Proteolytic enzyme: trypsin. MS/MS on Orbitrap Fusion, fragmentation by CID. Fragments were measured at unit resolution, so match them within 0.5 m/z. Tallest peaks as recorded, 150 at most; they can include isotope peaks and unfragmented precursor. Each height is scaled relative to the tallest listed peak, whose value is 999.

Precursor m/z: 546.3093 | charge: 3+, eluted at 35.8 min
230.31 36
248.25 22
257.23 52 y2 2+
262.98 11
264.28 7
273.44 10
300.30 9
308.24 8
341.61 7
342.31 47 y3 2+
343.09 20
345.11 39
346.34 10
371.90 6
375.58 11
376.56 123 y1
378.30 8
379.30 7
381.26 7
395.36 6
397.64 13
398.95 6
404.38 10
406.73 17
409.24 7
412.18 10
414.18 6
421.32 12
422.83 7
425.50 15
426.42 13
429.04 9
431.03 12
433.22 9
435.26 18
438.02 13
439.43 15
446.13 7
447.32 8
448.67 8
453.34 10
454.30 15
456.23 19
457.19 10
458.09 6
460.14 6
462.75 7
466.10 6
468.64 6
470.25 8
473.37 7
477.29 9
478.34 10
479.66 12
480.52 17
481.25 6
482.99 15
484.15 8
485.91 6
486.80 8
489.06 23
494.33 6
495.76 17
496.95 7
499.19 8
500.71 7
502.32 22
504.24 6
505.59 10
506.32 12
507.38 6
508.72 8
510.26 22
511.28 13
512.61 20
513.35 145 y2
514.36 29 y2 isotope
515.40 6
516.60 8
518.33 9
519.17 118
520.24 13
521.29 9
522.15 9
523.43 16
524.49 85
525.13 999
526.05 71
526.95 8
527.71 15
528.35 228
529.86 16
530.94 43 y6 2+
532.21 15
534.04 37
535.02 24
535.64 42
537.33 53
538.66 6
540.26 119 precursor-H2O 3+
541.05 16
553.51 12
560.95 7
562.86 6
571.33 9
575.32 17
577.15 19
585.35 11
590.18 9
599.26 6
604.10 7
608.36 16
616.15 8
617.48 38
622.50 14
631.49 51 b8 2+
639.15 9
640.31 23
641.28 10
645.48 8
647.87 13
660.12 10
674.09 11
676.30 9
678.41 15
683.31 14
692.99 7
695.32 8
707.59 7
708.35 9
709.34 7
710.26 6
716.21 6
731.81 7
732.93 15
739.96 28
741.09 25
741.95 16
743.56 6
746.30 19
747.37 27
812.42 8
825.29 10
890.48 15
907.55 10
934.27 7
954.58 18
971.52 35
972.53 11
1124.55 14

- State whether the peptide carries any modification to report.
  Yes, it bears a TMT 6/10/11-plex tag on the N-terminus, oxidation on M5, acetylation on K7 and a TMT 6/10/11-plex tag on K9.

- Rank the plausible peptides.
  * (+229.16)-LYATM(+15.99)EK(+42.01)HK(+229.16) (confidence 99%)

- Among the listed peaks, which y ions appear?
  y1, y2, y3 and y6.